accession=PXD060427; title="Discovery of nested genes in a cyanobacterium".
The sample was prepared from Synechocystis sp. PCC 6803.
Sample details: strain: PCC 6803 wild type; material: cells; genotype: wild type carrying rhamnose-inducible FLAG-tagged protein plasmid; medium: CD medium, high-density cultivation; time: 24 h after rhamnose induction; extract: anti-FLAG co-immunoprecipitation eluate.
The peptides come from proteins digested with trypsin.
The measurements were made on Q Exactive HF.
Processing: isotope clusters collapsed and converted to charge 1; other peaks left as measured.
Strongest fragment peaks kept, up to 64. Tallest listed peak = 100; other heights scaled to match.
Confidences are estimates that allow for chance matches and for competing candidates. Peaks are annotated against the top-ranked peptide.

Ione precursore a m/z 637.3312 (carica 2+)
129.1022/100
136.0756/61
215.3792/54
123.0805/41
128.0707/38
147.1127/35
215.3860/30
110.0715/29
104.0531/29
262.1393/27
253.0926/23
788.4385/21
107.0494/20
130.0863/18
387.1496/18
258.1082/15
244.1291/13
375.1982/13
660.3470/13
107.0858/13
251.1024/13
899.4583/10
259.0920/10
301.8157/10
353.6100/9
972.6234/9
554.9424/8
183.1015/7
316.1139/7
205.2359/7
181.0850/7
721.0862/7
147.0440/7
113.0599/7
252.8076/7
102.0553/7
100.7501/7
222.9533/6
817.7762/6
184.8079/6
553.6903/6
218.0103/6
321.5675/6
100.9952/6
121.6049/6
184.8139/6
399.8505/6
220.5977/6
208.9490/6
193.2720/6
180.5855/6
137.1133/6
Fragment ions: 147.1127 -> y1, 375.1982 -> y3, 660.3470 -> y5, 788.4385 -> y6, 258.1082 -> b3, 387.1496 -> b4, 899.4583 -> b8, 129.1022 -> y1-H2O, 130.0863 -> y1-NH3, 244.1291 -> y2-NH3, 102.0553 -> Imm-E
Best candidate: AGEEVKWVNNK
Match confidence: 99%
Mods: none; Chemical formula: C56H88N16O18; Theoretical neutral mass: 1272.6463 Da; Precursor error: +1.3 ppm; Backbone bonds with an ion: 6 of 10; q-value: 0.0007; Organism: Synechocystis sp.; Order taken from the database: A1-E3, W7-V8